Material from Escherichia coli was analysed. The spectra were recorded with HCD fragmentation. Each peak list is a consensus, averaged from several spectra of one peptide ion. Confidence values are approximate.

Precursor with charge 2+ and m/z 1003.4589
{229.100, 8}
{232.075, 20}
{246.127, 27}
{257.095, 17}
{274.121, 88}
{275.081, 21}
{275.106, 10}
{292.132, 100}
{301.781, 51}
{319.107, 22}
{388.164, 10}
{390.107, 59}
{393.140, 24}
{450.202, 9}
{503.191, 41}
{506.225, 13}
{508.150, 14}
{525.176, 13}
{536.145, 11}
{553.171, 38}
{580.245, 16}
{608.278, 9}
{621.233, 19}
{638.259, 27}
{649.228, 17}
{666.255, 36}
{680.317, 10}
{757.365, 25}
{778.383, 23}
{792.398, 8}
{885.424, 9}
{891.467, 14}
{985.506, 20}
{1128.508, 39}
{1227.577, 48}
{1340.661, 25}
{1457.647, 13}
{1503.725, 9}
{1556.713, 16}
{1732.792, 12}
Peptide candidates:
1. IC[Carbamidomethyl]NDYIVNEQHAVSAC[Carbamidomethyl]L 0.99
Mods: carbamidomethylation on C2 and carbamidomethylation on C16
Chemical formula: C84H132N24O29S2
Theoretical neutral mass: 2004.9033 Da
Protein: Methionine aminopeptidase (map, P0AE18)
Residues: 44-60
Organism: Escherichia coli
Interpreted peaks: 232.075 internal AC[Carbamidomethyl] | 246.127 a2 | 274.121 b2 | 275.081 internal C[Carbamidomethyl]N | 292.132 y2 | 319.107 internal SAC[Carbamidomethyl] | 388.164 b3 | 390.107 internal C[Carbamidomethyl]ND | 393.140 internal NDY | 450.202 y4 | 503.191 b4 | 506.225 internal NDYI | 553.171 internal C[Carbamidomethyl]NDY | 638.259 a5 | 649.228 b5-NH3 | 666.255 b5 | 757.365 y7 | 885.424 y8 | 1128.508 y10 | 1227.577 y11 | 1340.661 y12 | 1457.647 b12 | 1503.725 y13 | 1556.713 b13 | 1732.792 y15